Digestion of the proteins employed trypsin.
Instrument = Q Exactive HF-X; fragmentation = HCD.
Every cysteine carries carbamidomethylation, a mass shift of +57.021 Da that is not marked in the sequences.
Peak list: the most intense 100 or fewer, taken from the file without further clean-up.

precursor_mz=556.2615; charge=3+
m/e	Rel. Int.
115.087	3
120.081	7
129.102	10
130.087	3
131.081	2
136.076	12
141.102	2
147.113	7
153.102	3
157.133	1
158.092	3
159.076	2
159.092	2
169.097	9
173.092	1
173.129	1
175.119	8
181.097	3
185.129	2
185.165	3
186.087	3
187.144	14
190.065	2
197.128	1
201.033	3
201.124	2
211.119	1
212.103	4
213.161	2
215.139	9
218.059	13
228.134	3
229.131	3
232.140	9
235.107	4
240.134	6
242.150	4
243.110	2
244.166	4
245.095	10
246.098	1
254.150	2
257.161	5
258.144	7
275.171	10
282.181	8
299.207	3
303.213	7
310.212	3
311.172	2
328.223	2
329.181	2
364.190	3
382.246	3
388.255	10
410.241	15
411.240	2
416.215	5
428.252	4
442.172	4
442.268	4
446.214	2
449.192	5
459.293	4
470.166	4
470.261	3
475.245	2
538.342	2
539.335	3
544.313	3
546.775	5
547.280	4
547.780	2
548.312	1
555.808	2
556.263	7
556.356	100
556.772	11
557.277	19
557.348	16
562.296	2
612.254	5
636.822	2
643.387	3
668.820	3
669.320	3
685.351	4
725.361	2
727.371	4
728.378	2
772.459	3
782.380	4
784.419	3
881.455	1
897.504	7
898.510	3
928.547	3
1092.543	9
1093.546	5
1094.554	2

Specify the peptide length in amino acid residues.
15 residues long.

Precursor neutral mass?
Mass (neutral) 1665.763 Da, computed as (m/z − 1.00728) × 3.

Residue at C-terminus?
R, arginine.

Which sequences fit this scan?
GCLPM(ox)PNVGYGSDKR [99%]

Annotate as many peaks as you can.
- 136.076: Imm-Y
- 158.092: y1-NH3
- 175.119: y1
- 190.065: a2
- 218.059: b2
- 303.213: y2
- 446.214: y12 3+
- 546.775: y10 2+
- 547.280: y10 2+ M+1
- 547.780: y10 2+ M+2
- 556.263: p 3+
- 562.296: y5
- 636.822: y12-CH4SO 2+
- 668.820: y12 2+
- 669.320: y12 2+ M+1
- 725.361: y6
- 782.380: y7
- 881.455: y8
- 1092.543: y10
- 1093.546: y10 M+1
- 1094.554: y10 M+2